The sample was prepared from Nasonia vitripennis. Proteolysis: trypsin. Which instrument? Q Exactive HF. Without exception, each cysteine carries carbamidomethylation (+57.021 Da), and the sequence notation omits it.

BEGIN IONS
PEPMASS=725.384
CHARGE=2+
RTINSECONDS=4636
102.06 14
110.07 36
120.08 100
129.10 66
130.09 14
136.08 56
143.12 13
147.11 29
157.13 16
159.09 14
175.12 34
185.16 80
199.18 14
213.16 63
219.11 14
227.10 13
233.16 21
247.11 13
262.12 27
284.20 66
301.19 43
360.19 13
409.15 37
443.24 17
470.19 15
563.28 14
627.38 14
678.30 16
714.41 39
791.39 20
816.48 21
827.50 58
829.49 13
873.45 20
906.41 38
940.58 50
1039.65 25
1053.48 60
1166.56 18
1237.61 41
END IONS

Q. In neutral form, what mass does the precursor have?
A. 1448.753 Da, where the mass equals 2 times (m/z − 1.00728).

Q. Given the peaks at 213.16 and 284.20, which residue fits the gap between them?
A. The observed gap, 71.04, agrees with the residue mass of alanine (A), 71.04.

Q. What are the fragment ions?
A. 147.11 (y1), 563.28 (y5), 678.30 (y6), 791.39 (y7), 906.41 (y8), 1053.48 (y9), 1166.56 (y10), 1237.61 (y11), 213.16 (b2), 284.20 (b3), 129.10 (y1-H2O), 130.09 (y1-NH3), 185.16 (a2), 120.08 (F immonium)

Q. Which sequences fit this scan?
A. LVALFDLDNSNTK [99%]
Likely also present: FNM(ox)VIISPILER, 2+, precursor 724.40. Ions: 175.12 (y1), 262.12 (b2), 409.15 (b3), 627.38 (y5), 714.41 (y6), 827.50 (y7), 940.58 (y8), 1039.65 (y9)